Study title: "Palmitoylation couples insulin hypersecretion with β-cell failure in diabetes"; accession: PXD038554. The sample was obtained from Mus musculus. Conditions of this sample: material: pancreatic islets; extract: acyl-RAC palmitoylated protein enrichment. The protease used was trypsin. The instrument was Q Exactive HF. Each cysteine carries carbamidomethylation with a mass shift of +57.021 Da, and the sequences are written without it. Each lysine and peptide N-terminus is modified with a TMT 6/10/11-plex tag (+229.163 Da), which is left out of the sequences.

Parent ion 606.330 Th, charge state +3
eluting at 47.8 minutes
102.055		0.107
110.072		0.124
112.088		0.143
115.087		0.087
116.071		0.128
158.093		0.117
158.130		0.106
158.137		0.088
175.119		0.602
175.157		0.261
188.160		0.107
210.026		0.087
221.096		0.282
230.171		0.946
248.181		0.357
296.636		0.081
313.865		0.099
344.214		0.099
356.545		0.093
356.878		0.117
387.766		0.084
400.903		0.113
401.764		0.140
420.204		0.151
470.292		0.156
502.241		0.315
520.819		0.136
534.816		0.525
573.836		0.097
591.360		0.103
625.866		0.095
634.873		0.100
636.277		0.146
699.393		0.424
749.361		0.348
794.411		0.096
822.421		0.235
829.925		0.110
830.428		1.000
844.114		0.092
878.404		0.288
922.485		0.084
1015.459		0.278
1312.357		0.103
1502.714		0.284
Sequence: NTKHEISEMNR
Match probability: 99%
Alternatives: none found
Modifications: only the fixed ones | Elemental formula: C70[13C]8H131N21[15N]2O24S | Intensity explained: 51% | Bonds covered: 8 of 10 | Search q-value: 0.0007
Assigned peaks:
E immonium: 102.055
H immonium: 110.072
R-NH3 immonium: 112.088
y_1-NH3: 158.093
y_1: 175.119
intact tag: 230.171
b_1: 344.214
b_3++: 401.764
y_3: 420.204
b_4++: 470.292
b_5++: 534.816
b_6++: 591.360
b_7-H2O++: 625.866
b_7++: 634.873
y_5: 636.277
b_8++: 699.393
y_6: 749.361
y_7: 878.404
y_8: 1015.459